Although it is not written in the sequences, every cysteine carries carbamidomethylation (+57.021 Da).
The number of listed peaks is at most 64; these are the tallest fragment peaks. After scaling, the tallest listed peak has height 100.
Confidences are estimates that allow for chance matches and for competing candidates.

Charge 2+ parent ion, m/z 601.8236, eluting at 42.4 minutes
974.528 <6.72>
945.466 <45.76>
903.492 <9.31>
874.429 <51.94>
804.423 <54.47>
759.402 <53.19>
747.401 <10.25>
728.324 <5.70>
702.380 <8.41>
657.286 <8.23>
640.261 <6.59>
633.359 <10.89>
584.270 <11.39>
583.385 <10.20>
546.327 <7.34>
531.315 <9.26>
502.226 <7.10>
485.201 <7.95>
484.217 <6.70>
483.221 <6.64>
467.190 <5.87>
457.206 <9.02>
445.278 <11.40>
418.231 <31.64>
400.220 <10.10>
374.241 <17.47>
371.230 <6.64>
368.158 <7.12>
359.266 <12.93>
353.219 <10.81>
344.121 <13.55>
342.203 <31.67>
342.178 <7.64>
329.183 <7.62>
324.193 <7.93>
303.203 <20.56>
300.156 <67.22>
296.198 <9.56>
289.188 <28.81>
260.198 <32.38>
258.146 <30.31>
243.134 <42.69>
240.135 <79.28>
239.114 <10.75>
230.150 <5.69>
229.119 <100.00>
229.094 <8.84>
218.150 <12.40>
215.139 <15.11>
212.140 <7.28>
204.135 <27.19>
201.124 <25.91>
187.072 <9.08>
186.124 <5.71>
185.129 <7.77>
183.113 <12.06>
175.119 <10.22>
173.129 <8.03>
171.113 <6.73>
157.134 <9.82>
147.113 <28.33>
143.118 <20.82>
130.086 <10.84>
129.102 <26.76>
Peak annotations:
147.113: y1+
204.135: y2+
303.203: y3+
374.241: y4+
445.278: y5+
546.327: y6+
633.359: y7+
747.401: y8+
804.423: y9+
903.492: y10+
974.528: y11+
229.119: b2+
300.156: b3+
129.102: y1-H2O+
130.086: y1-NH3+
186.124: y2-H2O+
201.124: a2+
342.178: internal AVGN
Candidate peptides:
1. LDAVGNSTAAVGK, confident, 99%
Mods: none
Elemental formula: C50H87N15O19
Mass error: +2.0 ppm
Matched intensity: 37%
Backbone bonds with an ion: 11 of 12
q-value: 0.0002
Order not fixed by the main ion series: L1-D2

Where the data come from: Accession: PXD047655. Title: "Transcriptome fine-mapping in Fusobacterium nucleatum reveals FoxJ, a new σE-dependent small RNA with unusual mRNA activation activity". The sample analysed here came from Fusobacterium nucleatum subsp. nucleatum ATCC 23726. Sample details: strain: ATCC 23726; material: cells; genome: NZ_CP028109.1. Proteins were proteolysed with trypsin. Setup: Orbitrap Fusion, HCD.